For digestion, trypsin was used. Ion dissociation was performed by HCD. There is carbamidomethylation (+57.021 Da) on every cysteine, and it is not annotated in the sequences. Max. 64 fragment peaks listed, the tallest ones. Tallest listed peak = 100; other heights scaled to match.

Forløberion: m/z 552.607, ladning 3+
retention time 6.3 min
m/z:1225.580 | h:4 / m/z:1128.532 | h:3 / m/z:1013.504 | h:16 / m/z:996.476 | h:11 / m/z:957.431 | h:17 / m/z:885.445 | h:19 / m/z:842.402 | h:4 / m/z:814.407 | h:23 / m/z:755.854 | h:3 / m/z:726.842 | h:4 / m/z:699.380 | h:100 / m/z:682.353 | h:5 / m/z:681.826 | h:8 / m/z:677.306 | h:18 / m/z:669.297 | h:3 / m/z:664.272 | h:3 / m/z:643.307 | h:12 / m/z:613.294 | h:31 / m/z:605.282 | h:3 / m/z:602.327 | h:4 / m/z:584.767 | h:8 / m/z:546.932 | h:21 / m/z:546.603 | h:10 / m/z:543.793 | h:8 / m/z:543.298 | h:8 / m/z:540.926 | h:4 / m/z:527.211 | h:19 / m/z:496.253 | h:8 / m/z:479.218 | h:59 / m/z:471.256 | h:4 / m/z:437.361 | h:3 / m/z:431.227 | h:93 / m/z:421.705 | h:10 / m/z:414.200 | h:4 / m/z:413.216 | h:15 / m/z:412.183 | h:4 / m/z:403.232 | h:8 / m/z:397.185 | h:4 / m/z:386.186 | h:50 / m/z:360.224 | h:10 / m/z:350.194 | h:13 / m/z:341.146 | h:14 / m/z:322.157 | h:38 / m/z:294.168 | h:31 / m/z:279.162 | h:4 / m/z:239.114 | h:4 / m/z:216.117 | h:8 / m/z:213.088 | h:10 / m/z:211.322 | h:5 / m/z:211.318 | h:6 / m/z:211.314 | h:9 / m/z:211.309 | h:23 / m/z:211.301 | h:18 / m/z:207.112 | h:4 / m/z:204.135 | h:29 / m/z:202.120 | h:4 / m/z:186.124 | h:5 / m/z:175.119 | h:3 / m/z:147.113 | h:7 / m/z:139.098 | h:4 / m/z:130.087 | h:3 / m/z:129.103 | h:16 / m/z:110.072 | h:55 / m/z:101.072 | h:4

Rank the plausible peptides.
* RHHPDQADPNQGVGK (99%)

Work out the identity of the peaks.
| m/z | ion |
|---|---|
| 101.07 | immonium Q |
| 110.07 | immonium H |
| 129.10 | y1-H2O |
| 130.09 | y1-NH3 |
| 147.11 | y1 |
| 186.12 | y2-H2O |
| 204.14 | y2 |
| 207.11 | b3-H2O^2 |
| 213.09 | int. PD |
| 216.12 | b3^2 |
| 294.17 | b2 |
| 322.16 | b5^2 |
| 341.15 | int. PDQ |
| 350.19 | y7^2 |
| 360.22 | y4 |
| 386.19 | b6^2 |
| 397.19 | int. PNQG |
| 403.23 | a3 |
| 412.18 | int. PDQA |
| 413.22 | b3-H2O |
| 414.20 | b3-NH3 |
| 421.71 | b7^2 |
| 431.23 | b3 |
| 471.26 | y5-NH3 |
| 479.22 | b8^2 |
| 496.25 | int. PNQGV |
| 527.21 | int. PDQAD |
| 546.60 | parent-H2O^3 |
| 546.93 | parent-NH3^3 |
| 584.77 | b10^2 |
| 602.33 | y6 |
| 613.29 | y12^2 |
| 643.31 | b5 |
| 677.31 | b12^2 |
| 681.83 | y13^2 |
| 682.35 | y7-NH3 |
| 699.38 | y7 |
| 726.84 | b13^2 |
| 814.41 | y8 |
| 842.40 | b7 |
| 885.45 | y9 |
| 957.43 | b8 |
| 996.48 | y10-NH3 |
| 1013.50 | y10 |
| 1128.53 | y11 |
| 1225.58 | y12 |